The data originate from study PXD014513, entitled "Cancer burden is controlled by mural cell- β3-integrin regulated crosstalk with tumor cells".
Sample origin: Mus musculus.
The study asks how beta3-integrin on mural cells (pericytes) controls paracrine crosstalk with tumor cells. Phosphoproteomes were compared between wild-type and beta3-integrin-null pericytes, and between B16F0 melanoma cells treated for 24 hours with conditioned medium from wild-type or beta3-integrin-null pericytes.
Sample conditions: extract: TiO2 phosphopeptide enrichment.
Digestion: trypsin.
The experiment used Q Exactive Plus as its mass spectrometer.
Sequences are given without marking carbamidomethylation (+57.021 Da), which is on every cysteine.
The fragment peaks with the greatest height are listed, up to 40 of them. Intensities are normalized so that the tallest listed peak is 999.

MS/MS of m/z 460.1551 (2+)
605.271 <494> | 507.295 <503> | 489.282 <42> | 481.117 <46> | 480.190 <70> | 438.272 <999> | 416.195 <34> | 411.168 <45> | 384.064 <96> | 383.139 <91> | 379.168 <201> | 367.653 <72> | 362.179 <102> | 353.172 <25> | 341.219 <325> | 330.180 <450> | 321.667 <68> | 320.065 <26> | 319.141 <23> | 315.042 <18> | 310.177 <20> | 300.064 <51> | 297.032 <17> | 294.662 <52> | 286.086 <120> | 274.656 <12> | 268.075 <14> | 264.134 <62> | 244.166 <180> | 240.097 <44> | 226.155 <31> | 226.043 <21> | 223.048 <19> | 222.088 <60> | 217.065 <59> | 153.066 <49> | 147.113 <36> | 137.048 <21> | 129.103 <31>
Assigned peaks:
y1+ +K	147.113
y2+ +P	244.166
y3+ +P	341.219
y4+ +P	438.272
y5+ +S[Phospho]	605.271
b2+ +S[Phospho]M[Oxidation]	315.042
y1-H2O+	129.103
y2-H2O+	226.155
y5-H3PO4+	507.295
y6-H2O++	367.653
b2-H3PO4+	217.065
b2-H2O+	297.032
b3-H3PO4+	384.064
b4-H3PO4+	481.117
parent-H3PO4++	411.168
Rank 1: S[Phospho]M[Oxidation]S[Phospho]PPPK
Posterior probability: 0.99
Mods: phosphorylation on S1, oxidation on M2 and phosphorylation on S3
Monoisotopic mass: 918.2959 Da
Error: -0.3 ppm
Matched intensity: 64%
Backbone bonds with an ion: 5 of 6
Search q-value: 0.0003
Source protein: Serine/arginine-rich splicing factor 6 (Srsf6, Q3TWW8)
Position in protein: 314-320